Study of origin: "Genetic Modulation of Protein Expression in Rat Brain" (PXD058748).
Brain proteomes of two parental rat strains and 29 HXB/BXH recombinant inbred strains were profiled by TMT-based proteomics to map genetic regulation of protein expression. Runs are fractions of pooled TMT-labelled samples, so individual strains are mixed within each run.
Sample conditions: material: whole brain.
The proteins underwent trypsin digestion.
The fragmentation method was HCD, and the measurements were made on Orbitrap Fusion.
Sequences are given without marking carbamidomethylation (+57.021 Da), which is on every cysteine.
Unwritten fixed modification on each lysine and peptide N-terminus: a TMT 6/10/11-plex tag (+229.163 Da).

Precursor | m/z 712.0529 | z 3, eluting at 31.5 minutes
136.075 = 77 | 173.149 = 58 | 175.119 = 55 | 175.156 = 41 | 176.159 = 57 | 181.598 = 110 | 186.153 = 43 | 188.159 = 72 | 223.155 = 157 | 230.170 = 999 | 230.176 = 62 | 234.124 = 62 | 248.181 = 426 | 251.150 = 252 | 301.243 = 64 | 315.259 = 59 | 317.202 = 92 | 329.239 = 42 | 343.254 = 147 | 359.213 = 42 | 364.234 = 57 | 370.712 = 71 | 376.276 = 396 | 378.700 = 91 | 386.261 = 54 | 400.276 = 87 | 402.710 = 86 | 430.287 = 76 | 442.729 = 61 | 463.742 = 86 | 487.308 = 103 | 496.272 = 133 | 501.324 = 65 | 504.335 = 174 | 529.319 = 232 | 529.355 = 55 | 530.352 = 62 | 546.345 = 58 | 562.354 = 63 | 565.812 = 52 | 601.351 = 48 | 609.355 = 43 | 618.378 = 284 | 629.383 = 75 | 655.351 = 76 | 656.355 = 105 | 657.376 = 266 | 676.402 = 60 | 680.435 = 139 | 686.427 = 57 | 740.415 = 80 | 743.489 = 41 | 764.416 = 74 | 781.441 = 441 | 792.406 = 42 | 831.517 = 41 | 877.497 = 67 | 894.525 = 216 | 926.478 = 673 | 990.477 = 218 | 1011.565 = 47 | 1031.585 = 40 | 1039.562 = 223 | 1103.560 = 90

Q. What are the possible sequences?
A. {"LGEQM[+15.9949]ADLHLYNQK": 0.99}

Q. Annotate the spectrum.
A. [(136.075, "Imm-Y"), (230.170, "tag ion"), (315.259, "a1"), (343.254, "b1"), (364.234, "internal LHL"), (376.276, "y1"), (400.276, "b2"), (487.308, "y2-NH3"), (501.324, "a3"), (504.335, "y2"), (529.319, "b3"), (601.351, "y3-NH3"), (618.378, "y3"), (629.383, "a4"), (657.376, "b4"), (740.415, "b5-CH4SO"), (764.416, "y4-NH3"), (781.441, "y4"), (877.497, "y5-NH3"), (894.525, "y5"), (926.478, "b7-CH4SO"), (990.477, "b7"), (1031.585, "y6"), (1039.562, "b8-CH4SO"), (1103.560, "b8")]